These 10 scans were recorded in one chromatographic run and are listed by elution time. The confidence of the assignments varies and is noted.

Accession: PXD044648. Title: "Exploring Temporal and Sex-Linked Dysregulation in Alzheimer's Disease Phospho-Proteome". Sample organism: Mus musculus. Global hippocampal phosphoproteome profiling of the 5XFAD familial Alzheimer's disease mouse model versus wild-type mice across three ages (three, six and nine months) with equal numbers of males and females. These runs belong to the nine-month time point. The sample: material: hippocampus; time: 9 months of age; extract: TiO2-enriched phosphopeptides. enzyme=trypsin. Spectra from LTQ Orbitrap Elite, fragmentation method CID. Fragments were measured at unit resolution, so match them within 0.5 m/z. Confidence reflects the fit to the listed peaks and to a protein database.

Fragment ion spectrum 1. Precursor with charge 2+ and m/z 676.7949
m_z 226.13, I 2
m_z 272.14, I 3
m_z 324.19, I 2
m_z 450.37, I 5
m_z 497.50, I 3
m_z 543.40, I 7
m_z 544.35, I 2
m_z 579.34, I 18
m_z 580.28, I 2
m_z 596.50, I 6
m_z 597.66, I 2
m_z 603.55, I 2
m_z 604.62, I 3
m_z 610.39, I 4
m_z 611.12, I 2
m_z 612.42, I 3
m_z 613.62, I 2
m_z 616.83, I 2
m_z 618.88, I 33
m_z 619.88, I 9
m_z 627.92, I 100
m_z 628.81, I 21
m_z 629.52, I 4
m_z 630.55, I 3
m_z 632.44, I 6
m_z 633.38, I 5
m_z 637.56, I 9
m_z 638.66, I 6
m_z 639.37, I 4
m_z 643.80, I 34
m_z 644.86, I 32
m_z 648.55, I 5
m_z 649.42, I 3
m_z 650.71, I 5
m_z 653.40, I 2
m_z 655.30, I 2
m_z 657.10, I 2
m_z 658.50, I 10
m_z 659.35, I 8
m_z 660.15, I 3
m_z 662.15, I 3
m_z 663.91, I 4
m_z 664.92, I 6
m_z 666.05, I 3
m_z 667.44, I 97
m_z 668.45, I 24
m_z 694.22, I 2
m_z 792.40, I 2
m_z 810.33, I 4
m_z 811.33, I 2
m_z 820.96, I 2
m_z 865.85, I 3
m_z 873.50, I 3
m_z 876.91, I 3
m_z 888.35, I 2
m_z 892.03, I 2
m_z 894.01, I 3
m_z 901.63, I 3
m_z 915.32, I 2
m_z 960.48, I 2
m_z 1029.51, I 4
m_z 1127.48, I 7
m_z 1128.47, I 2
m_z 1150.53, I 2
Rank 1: no confident match
Observed mass: 1351.575 Da

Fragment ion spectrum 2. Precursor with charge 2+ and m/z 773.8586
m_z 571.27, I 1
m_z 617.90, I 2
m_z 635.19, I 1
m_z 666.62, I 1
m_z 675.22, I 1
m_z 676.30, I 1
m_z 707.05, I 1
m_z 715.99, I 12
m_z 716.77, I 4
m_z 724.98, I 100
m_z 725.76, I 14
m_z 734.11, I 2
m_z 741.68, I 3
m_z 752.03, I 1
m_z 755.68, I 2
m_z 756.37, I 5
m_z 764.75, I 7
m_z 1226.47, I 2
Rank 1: TLTSGS[+79.9663]RESNISSK
P(correct): 30%
Lower-ranked matches: TLTS[+79.9663]GSRESNISSK (confidence 20%); TLT[+79.9663]SGSRESNISSK (confidence 20%); TLTSGSRES[+79.9663]NISSK (confidence 10%)
Localization is not certain.
Taxon: Mus musculus | Observed mass: 1545.703 Da
Fragment matches for the first candidate: parent-H3PO4++ at 724.98, parent-H2O++ at 764.75, b11 at 1226.47

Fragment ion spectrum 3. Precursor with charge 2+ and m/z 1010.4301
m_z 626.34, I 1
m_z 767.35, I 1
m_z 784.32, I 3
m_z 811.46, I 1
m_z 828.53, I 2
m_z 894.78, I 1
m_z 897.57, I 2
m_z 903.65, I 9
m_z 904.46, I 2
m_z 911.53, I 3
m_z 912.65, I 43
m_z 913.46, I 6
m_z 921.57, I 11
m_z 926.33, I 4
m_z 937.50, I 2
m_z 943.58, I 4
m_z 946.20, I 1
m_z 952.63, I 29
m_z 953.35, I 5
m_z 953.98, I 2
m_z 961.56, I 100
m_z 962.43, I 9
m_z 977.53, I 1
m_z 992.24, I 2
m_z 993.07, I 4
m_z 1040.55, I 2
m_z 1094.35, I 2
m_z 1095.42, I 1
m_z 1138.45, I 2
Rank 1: NS[+79.9663]LETVGTPDS[+79.9663]GRGRGEK
P(correct): 35%
Lower-ranked matches: NSLETVGT[+79.9663]PDS[+79.9663]GRGRGEK (confidence 35%); NSLET[+79.9663]VGTPDS[+79.9663]GRGRGEK (confidence 10%); NS[+79.9663]LETVGT[+79.9663]PDSGRGRGEK (confidence 5%)
Localization is not certain.
Taxon: Mus musculus | Observed mass: 2018.846 Da
Fragment matches for the first candidate: b6-H3PO4 at 626.34, b8-H3PO4 at 784.32, y8-H3PO4 at 828.53, y8 at 926.33, y9-H3PO4 at 943.58, y17++ at 953.35, parent-H3PO4++ at 961.56, y10-H3PO4 at 1040.55, b10 at 1094.35, b10 13C at 1095.42, y10 at 1138.45

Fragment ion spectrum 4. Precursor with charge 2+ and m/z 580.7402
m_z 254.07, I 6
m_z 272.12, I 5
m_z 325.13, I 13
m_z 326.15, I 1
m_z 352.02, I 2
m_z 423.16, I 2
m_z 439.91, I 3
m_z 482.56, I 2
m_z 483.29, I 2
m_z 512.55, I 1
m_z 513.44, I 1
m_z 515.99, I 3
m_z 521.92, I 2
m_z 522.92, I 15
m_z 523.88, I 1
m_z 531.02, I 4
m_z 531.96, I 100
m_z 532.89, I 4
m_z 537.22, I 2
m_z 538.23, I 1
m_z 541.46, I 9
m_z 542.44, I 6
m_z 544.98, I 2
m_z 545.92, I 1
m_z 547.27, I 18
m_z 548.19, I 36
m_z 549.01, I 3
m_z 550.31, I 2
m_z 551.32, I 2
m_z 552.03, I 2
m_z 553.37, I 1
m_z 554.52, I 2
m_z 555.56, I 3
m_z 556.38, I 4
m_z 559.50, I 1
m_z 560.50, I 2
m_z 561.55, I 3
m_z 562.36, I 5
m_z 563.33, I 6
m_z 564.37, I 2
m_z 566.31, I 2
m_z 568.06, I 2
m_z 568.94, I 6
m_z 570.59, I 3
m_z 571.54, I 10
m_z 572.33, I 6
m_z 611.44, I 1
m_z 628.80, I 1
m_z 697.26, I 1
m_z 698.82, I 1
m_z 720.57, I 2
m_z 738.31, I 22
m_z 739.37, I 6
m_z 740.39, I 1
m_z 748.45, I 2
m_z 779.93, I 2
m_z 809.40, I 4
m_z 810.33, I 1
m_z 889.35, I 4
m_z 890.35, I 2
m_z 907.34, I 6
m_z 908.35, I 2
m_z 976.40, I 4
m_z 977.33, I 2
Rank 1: AIS[+79.9663]APTS[+79.9663]PTR
P(correct): 80%
Lower-ranked matches: AIS[+79.9663]APTSPT[+79.9663]R (confidence 10%); AIS[+79.9663]APT[+79.9663]SPTR (confidence 5%)
Localization is not certain.
Taxon: Mus musculus | Observed mass: 1159.466 Da
Fragment matches for the first candidate: b3-H3PO4 at 254.07, b4-H3PO4 at 325.13, b4 at 423.16, y8-H3PO4++ at 439.91, parent-H3PO4++ at 531.96, parent-H2O++ at 571.54, y6 at 738.31, y6 13C at 739.37, y7 at 809.40, y7 13C at 810.33, y8 at 976.40, y8 13C at 977.33

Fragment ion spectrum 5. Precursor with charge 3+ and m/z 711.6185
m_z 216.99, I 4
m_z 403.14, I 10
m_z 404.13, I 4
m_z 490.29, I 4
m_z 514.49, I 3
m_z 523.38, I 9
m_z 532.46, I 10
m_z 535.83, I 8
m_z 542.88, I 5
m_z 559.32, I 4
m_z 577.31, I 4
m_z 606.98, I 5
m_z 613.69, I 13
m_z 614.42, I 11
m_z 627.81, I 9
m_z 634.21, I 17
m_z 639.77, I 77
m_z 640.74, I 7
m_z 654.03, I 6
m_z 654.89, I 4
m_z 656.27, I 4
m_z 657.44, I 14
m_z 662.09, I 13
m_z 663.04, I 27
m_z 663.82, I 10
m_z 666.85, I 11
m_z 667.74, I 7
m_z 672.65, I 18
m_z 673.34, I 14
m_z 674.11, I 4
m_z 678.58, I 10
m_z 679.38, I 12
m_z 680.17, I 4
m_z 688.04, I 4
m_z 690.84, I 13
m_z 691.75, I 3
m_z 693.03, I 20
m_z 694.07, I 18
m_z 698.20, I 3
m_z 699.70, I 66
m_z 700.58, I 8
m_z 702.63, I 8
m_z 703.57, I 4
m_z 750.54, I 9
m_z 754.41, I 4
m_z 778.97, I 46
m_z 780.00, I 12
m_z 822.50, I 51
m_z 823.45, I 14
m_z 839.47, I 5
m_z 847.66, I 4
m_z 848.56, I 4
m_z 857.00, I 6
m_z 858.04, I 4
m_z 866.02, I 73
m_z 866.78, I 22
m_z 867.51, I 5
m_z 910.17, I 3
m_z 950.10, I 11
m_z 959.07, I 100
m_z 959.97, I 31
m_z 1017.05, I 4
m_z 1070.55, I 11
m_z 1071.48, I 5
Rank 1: TDWSSGDASRPSSDSADS[+79.9663]PK
P(correct): 65%
Lower-ranked matches: TDWSSGDASRPSSDS[+79.9663]ADSPK (confidence 20%); TDWSSGDASRPSS[+79.9663]DSADSPK (confidence 5%)
Localization is not certain.
Taxon: Mus musculus | Observed mass: 2131.834 Da
Fragment matches for the first candidate: b2 at 216.99, b3 at 403.14, b3 13C at 404.13, b4 at 490.29, b10-H2O++ at 523.38, b10++ at 532.46, y10++ at 535.83, b5 at 577.31, y11++ at 613.69, b6 at 634.21, y18+++ at 639.77, y12++ at 657.44, parent-H3PO4+++ at 679.38, y13++ at 693.03, y14++ at 750.54, y15++ at 778.97, y16++ at 822.50, y17++ at 866.02, y18-H3PO4++ at 910.17, y18-H2O++ at 950.10, y18++ at 959.07, y10 at 1070.55, y10 13C at 1071.48

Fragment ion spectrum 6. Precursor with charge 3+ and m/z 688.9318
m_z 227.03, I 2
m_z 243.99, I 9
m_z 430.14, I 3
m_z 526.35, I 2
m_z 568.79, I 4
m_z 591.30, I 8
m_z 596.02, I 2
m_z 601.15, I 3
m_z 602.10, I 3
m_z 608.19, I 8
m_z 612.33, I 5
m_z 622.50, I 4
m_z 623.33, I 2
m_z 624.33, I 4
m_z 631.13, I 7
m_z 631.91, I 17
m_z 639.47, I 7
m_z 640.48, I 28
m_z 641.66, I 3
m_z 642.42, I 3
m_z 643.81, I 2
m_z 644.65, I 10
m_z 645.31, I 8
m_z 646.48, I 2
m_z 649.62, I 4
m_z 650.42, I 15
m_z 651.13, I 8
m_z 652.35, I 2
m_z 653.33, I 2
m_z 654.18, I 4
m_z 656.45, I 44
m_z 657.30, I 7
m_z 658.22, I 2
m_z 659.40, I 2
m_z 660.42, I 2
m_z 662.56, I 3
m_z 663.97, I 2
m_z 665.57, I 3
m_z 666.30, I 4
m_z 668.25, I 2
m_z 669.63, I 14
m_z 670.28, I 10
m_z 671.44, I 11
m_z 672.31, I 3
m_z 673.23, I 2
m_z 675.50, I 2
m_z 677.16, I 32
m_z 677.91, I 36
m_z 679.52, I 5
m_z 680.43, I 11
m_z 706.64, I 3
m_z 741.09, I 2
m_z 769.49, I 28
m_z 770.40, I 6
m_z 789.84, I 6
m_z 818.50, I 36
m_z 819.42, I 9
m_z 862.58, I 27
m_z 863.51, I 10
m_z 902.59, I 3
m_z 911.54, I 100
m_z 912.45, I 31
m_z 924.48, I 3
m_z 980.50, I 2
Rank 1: DQWGS[+79.9663]EEEEEAGGYRDK
P(correct): 90%
Monoisotopic mass: 2063.7746 Da | Precursor error: -0.5 ppm | Bond coverage: 5 of 16 | Taxon: Mus musculus | Observed mass: 2063.774 Da
Fragment matches: b3 at 430.14, b10++ at 650.42, b5 at 654.18, parent-H3PO4+++ at 656.45, y14-H3PO4++ at 769.49, y13++ at 789.84, y14++ at 818.50, y15-H3PO4++ at 862.58, y15++ at 911.54

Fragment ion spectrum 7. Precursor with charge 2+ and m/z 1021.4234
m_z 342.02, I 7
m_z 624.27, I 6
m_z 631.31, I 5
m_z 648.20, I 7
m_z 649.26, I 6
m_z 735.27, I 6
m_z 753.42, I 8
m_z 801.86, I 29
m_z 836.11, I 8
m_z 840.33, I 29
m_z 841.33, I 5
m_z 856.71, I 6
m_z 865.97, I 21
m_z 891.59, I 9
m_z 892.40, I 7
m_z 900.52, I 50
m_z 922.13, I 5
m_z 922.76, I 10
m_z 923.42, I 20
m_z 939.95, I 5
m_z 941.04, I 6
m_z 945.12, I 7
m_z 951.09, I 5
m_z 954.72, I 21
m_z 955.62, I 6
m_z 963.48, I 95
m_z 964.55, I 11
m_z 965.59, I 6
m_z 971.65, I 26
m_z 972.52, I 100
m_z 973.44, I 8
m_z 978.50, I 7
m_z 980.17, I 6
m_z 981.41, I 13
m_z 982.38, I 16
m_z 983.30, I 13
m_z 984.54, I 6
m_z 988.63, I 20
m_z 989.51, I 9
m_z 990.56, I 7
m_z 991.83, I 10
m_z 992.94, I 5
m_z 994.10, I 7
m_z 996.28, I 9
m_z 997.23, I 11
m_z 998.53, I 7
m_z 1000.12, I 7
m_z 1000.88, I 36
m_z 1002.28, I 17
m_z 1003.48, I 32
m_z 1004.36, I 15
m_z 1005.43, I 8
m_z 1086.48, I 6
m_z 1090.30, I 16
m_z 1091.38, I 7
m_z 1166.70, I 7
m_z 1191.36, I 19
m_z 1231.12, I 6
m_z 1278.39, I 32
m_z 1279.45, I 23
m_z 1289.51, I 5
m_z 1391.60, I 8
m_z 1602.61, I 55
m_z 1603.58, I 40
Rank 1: GSS[+79.9663]QPNLSTSYSEQEYGK
P(correct): 55%
Lower-ranked matches: GS[+79.9663]SQPNLSTSYSEQEYGK (confidence 40%)
Localization is not certain.
Taxon: Mus musculus | Observed mass: 2040.832 Da
Fragment matches for the first candidate: b4-H3PO4 at 342.02, y5 at 624.27, y6-H2O at 735.27, y14++ at 801.86, y7 at 840.33, y7 13C at 841.33, y15++ at 865.97, y16-H3PO4++ at 900.52, parent-H3PO4++ at 972.52, y8 at 1003.48, y8 13C at 1004.36, y9 at 1090.30, y9 13C at 1091.38, y10 or b12-H3PO4 at 1191.36, y11 at 1278.39, y11 13C at 1279.45, b12 at 1289.51, y12 at 1391.60, y14 at 1602.61, y14 13C at 1603.58

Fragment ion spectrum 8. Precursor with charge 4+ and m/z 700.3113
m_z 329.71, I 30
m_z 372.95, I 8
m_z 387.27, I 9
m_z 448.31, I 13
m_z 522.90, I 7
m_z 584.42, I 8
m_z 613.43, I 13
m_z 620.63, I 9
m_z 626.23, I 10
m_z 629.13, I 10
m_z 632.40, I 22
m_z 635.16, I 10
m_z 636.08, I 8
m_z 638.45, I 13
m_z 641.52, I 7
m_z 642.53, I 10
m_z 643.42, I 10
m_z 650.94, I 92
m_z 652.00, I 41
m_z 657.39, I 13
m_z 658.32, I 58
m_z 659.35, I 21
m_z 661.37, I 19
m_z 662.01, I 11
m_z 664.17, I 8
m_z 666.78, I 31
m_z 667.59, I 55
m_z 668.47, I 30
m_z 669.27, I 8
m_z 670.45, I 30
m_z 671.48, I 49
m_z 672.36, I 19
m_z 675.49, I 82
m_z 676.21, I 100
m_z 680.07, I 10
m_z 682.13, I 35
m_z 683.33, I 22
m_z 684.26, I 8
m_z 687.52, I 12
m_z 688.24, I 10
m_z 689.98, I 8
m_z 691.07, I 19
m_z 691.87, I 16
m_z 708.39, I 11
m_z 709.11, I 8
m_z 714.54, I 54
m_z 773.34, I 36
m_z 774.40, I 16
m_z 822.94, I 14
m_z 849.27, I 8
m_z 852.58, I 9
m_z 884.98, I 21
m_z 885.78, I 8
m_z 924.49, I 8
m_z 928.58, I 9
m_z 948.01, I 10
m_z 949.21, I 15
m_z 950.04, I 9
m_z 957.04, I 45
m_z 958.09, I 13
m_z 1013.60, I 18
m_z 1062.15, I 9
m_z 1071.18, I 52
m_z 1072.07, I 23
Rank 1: TAAPS[+79.9663]PDRRDSAS[+79.9663]PGAASGLDPLDSAR
P(correct): 45%
Lower-ranked matches: TAAPS[+79.9663]PDRRDS[+79.9663]ASPGAASGLDPLDSAR (confidence 20%); T[+79.9663]AAPS[+79.9663]PDRRDSASPGAASGLDPLDSAR (confidence 10%); T[+79.9663]AAPSPDRRDSAS[+79.9663]PGAASGLDPLDSAR (confidence 5%)
Localization is not certain.
Observed mass: 2797.216 Da
Fragment matches for the first candidate: y6++ at 329.71, y7++ at 387.27, y4 at 448.31, y6 at 658.32, y6 13C at 659.35, y14++ at 664.17, parent-H3PO4++++ at 676.21, b21+++ at 714.54, y7 at 773.34, y7 13C at 774.40, b16++ at 849.27, y24+++ at 852.58, b17++ at 884.98, b18++ at 928.58, b19-H2O++ at 948.01, b19++ at 957.04, b20++ at 1013.60, b21-H2O++ at 1062.15, b21++ at 1071.18

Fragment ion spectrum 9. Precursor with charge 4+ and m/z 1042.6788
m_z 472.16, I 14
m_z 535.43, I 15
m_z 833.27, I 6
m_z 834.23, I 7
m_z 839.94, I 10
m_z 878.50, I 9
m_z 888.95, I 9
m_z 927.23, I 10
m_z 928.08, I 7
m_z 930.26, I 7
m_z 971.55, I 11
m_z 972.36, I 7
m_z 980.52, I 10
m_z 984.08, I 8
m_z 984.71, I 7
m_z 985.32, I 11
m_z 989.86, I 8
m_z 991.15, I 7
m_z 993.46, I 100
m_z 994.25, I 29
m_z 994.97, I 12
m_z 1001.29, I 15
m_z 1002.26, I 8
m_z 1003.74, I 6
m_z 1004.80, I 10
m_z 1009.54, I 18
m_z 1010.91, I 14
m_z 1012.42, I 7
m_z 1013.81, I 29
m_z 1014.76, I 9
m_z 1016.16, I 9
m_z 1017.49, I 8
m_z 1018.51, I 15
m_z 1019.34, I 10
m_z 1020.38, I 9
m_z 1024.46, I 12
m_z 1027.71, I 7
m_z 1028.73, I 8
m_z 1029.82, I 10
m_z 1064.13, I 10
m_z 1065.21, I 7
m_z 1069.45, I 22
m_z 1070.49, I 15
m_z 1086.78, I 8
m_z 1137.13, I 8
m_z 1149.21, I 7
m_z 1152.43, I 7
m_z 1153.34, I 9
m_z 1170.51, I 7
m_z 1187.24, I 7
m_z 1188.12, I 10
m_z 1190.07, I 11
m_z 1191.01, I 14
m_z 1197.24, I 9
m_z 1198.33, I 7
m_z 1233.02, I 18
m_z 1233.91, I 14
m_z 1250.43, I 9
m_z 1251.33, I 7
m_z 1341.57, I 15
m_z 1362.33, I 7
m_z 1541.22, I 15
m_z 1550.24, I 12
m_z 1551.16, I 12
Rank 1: ETEVSKGSAES[+79.9663]PDEGITTTEGEGEC[+57.0215]EQT[+79.9663]PEELEPVEK
P(correct): 30%
Lower-ranked matches: ETEVS[+79.9663]KGSAES[+79.9663]PDEGITTTEGEGEC[+57.0215]EQTPEELEPVEK (confidence 10%); ETEVSKGS[+79.9663]AES[+79.9663]PDEGITTTEGEGEC[+57.0215]EQTPEELEPVEK (confidence 10%); ETEVSKGSAES[+79.9663]PDEGITT[+79.9663]TEGEGEC[+57.0215]EQTPEELEPVEK (confidence 5%)
Localization is not certain.
Observed mass: 4166.686 Da
Fragment matches for the first candidate: y4 at 472.16, y9++ at 535.43, y13++ at 834.23, y15-H3PO4++ at 878.50, y15++ at 927.23, y17-H3PO4++ at 971.55, b10-NH3 at 1001.29, b10-NH3 13C at 1002.26, b20-H3PO4++ at 1016.16, y9 at 1069.45, y9 13C at 1070.49, y19-H3PO4++ at 1086.78, y20-H3PO4++ at 1137.13, y10-H3PO4 at 1152.43, y10 at 1250.43, y10 13C at 1251.33, b28-H2O++ at 1541.22, b28++ at 1550.24

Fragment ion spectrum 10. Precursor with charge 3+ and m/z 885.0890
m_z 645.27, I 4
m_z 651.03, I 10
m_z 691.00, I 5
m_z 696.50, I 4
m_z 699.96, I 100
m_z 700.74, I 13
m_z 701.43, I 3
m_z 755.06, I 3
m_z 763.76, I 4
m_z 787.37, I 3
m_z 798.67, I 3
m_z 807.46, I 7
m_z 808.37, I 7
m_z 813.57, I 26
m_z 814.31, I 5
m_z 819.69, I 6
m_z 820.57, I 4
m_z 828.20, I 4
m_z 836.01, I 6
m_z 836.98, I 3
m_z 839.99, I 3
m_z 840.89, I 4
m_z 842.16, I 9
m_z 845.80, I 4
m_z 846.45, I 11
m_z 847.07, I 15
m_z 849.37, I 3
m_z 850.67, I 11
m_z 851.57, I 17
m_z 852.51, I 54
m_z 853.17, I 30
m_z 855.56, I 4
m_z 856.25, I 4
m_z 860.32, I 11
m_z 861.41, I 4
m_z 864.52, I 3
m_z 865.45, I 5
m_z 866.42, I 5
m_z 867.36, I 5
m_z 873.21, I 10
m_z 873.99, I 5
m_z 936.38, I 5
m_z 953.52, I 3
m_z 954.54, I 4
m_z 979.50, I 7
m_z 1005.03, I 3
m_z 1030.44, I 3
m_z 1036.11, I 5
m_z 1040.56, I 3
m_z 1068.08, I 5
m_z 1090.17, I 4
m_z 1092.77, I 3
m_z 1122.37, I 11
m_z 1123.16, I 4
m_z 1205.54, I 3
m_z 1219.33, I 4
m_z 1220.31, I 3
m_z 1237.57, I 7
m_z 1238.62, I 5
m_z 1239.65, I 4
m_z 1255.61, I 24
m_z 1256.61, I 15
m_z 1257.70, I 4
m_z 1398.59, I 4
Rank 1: ILLENLGEASSQPS[+79.9663]PTQYAQEAAR
P(correct): 90%
Lower-ranked matches: ILLENLGEASSQPSPT[+79.9663]QYAQEAAR (confidence 5%)
Localization is not certain.
Monoisotopic mass: 2652.2432 Da | Precursor error: +0.7 ppm | Bond coverage: 7 of 23 | Taxon: Mus musculus | Observed mass: 2652.245 Da
Fragment matches for the first candidate: y6 at 645.27, y12-H3PO4++ at 651.03, b6 at 696.50, y12++ at 699.96, y14++ at 807.46, y7 at 808.37, b16-H2O++ or y15++ at 850.67, parent-H3PO4+++ at 852.51, b8-H2O at 864.52, b9 at 953.52, y18++ at 979.50, y19++ at 1036.11, b12 at 1255.61, b12 13C at 1256.61, y12 at 1398.59